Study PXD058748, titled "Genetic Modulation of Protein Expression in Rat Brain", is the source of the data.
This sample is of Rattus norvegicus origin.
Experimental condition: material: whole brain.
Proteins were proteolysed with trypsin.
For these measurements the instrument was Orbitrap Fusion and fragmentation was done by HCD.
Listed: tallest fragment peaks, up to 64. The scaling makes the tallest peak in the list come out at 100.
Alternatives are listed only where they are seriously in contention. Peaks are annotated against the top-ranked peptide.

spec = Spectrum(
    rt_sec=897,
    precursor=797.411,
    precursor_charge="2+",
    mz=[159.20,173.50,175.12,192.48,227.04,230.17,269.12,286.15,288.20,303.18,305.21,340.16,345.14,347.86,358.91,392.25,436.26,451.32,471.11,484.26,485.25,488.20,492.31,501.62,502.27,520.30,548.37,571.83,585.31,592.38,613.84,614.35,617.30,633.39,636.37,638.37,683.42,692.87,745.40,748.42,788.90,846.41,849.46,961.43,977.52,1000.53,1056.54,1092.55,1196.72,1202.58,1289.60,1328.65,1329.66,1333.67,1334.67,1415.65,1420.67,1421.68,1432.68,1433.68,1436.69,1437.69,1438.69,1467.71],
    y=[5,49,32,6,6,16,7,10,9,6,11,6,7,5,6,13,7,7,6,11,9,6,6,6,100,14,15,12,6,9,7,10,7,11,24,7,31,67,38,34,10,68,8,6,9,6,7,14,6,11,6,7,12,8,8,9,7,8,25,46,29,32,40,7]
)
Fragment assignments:
175.12 → y1 +R
303.18 → y2 +Q
502.27 → y4 +QA
617.30 → y5 +D
846.41 → y7 +TQ
961.43 → y8 +D
1202.58 → y10 +QL
392.25 → b1 +(+304.21)-S
520.30 → b2 +Q
633.39 → b3 +L
748.42 → b4 +D
849.46 → b5 +T
977.52 → b6 +Q
1092.55 → b7 +D
286.15 → y2-NH3
484.26 → y4-H2O
485.25 → y4-NH3
492.31 → a2
788.90 → precursor-NH3^2+
345.14 → int DTQ
305.21 → whole tag
Leading candidate: (+304.21)-SQLDTQDQAQR
Estimated confidence: 0.99
Close rivals: n/a
Mods: a TMTpro tag on the N-terminus; Calculated monoisotopic mass: 1592.8079 Da; Organism: Rattus norvegicus